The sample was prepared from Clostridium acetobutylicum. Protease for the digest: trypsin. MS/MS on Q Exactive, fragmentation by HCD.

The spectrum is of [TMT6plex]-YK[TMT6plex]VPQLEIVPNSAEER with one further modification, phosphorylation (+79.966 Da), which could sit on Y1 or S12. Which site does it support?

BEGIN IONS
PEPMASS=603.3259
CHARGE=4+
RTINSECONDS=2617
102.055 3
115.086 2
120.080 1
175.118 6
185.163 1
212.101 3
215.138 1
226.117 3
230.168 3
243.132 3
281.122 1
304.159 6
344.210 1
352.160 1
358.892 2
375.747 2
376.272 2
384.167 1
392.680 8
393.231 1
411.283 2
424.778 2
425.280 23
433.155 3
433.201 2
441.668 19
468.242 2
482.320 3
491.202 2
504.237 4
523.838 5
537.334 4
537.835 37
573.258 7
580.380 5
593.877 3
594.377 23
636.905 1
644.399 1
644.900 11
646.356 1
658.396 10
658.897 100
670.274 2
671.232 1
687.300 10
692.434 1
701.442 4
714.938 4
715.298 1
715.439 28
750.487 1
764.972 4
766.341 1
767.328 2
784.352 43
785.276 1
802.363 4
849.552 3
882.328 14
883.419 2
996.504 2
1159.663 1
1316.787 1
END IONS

[TMT6plex]-YK[TMT6plex]VPQLEIVPNS[Phospho]AEER, modified at S12. The signal assigned to b5²⁺ at 537.835, b7²⁺ at 658.897 and b8²⁺ at 715.439 is compatible with S12 and not with Y1.

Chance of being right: 99%
Explained peaks:
102.06 E immonium
175.12 y1
212.10 internal PN
215.14 internal LE-CO
226.12 internal PQ
230.17 intact tag
243.13 internal LE
304.16 y2
375.75 b2²⁺
392.68 y7-H3PO4²⁺
393.23 b1
425.28 b3²⁺
433.16 y7-NH3²⁺
433.20 y3
441.67 y7²⁺
468.24 internal PQLE
491.20 y8²⁺
504.24 y4
537.84 b5²⁺
573.26 y5-H3PO4
594.38 b6²⁺
658.90 b7²⁺
671.23 y5
687.30 y6-H3PO4
715.44 b8²⁺
750.49 b2
764.97 b9²⁺
784.35 y7-H3PO4
785.28 y6
849.55 b3
882.33 y7
883.42 y8-H3PO4
996.50 y9-H3PO4
1316.79 b7